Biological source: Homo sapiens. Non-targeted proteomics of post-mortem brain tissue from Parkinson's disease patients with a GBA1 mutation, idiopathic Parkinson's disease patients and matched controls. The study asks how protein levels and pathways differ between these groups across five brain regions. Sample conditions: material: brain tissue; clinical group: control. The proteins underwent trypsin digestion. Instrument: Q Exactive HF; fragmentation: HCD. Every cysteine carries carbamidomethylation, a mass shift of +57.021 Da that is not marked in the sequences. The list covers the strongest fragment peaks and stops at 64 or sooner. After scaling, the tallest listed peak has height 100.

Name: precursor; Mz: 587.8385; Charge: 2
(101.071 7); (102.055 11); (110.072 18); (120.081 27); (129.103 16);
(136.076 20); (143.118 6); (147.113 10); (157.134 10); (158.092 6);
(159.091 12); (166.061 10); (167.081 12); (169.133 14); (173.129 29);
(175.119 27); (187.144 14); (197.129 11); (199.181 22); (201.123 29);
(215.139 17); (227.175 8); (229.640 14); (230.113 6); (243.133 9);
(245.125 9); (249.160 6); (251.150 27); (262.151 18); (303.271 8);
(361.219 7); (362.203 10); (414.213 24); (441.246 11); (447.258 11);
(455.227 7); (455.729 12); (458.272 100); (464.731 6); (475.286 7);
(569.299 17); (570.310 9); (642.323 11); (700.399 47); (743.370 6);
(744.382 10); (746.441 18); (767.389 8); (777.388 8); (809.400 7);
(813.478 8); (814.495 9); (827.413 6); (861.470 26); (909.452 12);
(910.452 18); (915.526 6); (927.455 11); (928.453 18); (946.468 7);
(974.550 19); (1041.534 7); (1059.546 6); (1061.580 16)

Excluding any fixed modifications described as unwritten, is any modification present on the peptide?
Yes. Modification entry: deamidation on N4.

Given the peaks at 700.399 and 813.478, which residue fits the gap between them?
Gap: 113.079 | Match: leucine or isoleucine (L/I) | Residue mass: 113.084

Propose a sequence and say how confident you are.
#1 LSLN[Deamidated]GTLLSGAK	99%

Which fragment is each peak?
129.103 (y1-H2O), 147.113 (y1), 173.129 (a2), 201.123 (b2), 362.203 (y4), 475.286 (y5), 569.299 (b6-H2O), 700.399 (b7), 746.441 (y8), 813.478 (b8), 861.470 (y9), 974.550 (y10), 1061.580 (y11)

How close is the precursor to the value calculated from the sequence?
Expected m/z 587.8375; deviation +1.7 ppm.